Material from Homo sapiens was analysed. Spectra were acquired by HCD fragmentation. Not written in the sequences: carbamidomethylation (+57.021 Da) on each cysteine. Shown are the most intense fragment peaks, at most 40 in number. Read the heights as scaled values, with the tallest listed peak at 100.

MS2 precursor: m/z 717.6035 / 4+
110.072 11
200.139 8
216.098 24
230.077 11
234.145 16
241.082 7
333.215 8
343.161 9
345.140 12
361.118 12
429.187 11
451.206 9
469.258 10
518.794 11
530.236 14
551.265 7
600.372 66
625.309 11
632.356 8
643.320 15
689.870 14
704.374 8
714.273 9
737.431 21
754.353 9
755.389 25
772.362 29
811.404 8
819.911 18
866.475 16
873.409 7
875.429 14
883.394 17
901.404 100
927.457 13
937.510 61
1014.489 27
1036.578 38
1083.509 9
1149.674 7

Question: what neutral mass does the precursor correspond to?
First m/z − 1.00728, then × 4: 2866.385 Da.

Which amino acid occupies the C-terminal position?
Lysine, written K.

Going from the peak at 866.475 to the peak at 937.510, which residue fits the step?
Difference 71.035, in line with alanine (A) (residue mass 71.037).

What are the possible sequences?
GAYHTLEEISQEMDNLVAEHPGLVSK
Reliability: 0.99
Alternatives: -

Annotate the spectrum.
- H immonium, 110.072
- int. SQ, 216.098
- int. DN, 230.077
- y2+, 234.145
- y3+, 333.215
- int. DNL, 343.161
- int. SQE, 345.140
- int. MDN, 361.118
- b4+, 429.187
- b8++, 451.206
- y9++, 469.258
- y10++, 518.794
- b5+, 530.236
- b10++, 551.265
- y6+, 600.372
- b6-H2O+, 625.309
- y12++, 632.356
- b6+, 643.320
- y13++, 689.870
- y7+, 737.431
- b7-H2O+, 754.353
- y14++, 755.389
- b7+, 772.362
- y15-NH3++, 811.404
- y15++, 819.911
- y8+, 866.475
- a8+, 873.409
- y16-NH3++, 875.429
- b8-H2O+, 883.394
- b8+, 901.404
- y17++, 927.457
- y9+, 937.510
- b9+, 1014.489
- y10+, 1036.578
- b10-H2O+, 1083.509

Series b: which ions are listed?
b4, b5, b6, b7, b8, b9 and b10.